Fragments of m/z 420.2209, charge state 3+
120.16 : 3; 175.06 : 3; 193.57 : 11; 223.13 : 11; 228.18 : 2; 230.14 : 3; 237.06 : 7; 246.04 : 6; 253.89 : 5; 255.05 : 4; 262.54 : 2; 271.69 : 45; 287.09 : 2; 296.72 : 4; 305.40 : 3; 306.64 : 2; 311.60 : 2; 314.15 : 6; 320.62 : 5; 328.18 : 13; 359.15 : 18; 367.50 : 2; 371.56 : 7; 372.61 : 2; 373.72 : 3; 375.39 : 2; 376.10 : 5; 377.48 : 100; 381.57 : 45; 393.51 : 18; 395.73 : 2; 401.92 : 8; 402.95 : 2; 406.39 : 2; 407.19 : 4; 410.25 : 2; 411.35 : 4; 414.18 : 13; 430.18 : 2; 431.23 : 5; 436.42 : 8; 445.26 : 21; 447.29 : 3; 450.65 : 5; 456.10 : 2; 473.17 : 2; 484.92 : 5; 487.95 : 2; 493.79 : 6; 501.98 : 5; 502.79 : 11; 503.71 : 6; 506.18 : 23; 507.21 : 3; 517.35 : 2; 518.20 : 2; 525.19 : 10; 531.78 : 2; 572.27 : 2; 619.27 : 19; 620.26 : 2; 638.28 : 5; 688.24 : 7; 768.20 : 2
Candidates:
1. [+229.1629]-RSS[+79.9663]LFSPR [85%]
2. [+229.1629]-RS[+79.9663]SLFSPR [10%]
Formula: C49[13C]4H89N15[15N]O17P; Monoisotopic mass: 1257.6434 Da; Share of listed intensity explained: 59%; Source protein: [F-actin]-monooxygenase MICAL3 (MICAL3, Q7RTP6); Taxon: Homo sapiens; Observed mass: 1257.641 Da; Order taken from the database: S6-P7
Peak labels, taking the likeliest candidate: y1 at 175.06, y3 at 359.15, y4 at 506.18, y5 at 619.27, y6++ at 393.51, b1++ at 193.57, b2 at 473.17, b4++ at 377.48, b5++ at 450.65, y6-H3PO4 at 688.24, b3-H3PO4++ at 271.69, b4-H3PO4++ at 328.18, b5-H3PO4++ at 401.92, b7-H3PO4++ at 493.79, a2 or b6-H3PO4++ at 445.26, prec-H2O+++ at 414.18, imm F at 120.16, y4 isotope at 507.21, y5 isotope at 620.26

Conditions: In terms of species, the sample is from Homo sapiens. The study asks how the liver proteome and phosphoproteome change when chronic hepatitis C is treated with direct-acting antivirals. Paired liver biopsies from 8 patients, taken before and immediately after treatment, were TMT-labelled and analysed for global proteins and phosphopeptides. Sample details: material: liver biopsy; clinical group: chronic hepatitis C virus infection; treatment: before and after direct-acting antiviral therapy mixed in TMT plex. The data come from Orbitrap Fusion. Fragment masses are of low resolution, good to about 0.5 m/z.